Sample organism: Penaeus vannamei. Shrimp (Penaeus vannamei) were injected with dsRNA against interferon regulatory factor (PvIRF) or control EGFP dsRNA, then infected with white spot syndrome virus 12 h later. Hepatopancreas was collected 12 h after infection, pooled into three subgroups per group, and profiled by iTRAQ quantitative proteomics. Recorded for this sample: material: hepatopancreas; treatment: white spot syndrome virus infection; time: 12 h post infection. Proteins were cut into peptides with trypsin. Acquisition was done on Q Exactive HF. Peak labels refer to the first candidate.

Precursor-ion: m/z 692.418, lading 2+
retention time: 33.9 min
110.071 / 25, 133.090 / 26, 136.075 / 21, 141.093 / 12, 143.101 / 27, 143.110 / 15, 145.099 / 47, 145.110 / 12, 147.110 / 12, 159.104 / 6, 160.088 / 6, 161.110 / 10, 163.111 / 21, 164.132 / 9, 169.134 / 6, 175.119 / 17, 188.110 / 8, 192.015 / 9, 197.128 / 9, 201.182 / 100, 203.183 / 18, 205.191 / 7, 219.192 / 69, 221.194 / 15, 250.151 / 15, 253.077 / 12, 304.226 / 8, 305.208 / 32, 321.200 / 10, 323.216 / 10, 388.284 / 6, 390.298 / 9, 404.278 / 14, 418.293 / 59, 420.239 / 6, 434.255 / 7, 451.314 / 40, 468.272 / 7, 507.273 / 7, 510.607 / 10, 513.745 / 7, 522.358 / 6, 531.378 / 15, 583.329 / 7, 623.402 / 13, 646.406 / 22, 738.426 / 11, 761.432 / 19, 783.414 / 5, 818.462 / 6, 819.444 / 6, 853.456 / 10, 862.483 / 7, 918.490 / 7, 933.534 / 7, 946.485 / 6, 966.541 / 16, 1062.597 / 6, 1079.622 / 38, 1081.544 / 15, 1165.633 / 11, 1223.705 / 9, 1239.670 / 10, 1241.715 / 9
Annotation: y_1+ +K[iTRAQ8plex] (451.314), y_2+ +A (522.358), y_3+ +T (623.402), y_4+ +D (738.426), y_5+ +D (853.456), y_6+ +L (966.541), b_1+ +[iTRAQ8plex]-L (418.293), b_2+ +L (531.378), b_3+ +D (646.406), b_4+ +D (761.432), b_5+ +T (862.483), a_1+ (390.298)
Peptide matches:
1. [iTRAQ8plex]-LLDDTAK[iTRAQ8plex] [0.99]
Modifications: an iTRAQ 8-plex tag on the N-terminus and an iTRAQ 8-plex tag on K7
Molecular formula: C47[13C]14H106N14[15N]2O19
Bonds covered: 6 of 6
Source protein: Putative lamin Dm0 (C7M84_017498, A0A3R7M1D2)
Location: 112-118
Species: Penaeus vannamei
Precursor neutral mass: 1382.821 Da
Order not fixed by the main ion series: none